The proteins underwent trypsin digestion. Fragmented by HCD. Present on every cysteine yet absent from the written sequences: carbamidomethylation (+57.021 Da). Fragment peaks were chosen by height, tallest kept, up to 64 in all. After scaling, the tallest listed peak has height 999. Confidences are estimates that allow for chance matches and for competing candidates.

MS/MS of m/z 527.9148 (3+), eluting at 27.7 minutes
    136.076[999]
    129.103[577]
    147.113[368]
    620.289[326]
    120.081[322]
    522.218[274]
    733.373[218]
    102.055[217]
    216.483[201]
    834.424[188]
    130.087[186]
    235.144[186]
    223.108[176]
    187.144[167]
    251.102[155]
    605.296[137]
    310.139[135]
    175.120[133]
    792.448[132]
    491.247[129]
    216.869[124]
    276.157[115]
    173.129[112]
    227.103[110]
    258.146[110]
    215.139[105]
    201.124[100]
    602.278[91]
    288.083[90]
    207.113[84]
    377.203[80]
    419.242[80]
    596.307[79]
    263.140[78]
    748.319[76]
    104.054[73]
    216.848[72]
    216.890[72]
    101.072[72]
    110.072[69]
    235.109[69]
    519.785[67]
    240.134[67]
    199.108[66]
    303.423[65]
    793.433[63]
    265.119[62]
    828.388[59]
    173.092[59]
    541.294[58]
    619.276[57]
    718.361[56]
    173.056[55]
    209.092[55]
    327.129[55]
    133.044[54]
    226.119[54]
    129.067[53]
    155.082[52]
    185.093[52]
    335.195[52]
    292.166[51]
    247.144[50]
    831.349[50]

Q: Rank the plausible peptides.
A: YKDDPETLENTEK (firm)

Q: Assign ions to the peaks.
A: [(136.076, "Y immonium"), (129.103, "y1-18"), (147.113, "y1"), (620.289, "y5"), (522.218, "b4"), (733.373, "y6"), (102.055, "E immonium"), (834.424, "y7"), (130.087, "y1-17"), (187.144, "internal TL-28"), (310.139, "b5^2+"), (491.247, "y4"), (276.157, "y2"), (227.103, "internal PE"), (258.146, "y2-18"), (215.139, "internal TL"), (602.278, "y5-18"), (377.203, "y3"), (748.319, "b6"), (199.108, "internal PE-28"), (619.276, "b5"), (209.092, "internal PE-18"), (292.166, "b2"), (831.349, "b7-18")]

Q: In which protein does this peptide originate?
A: ABPA2 (Scgb1b2, O35176, Mus musculus), residues 51 to 63.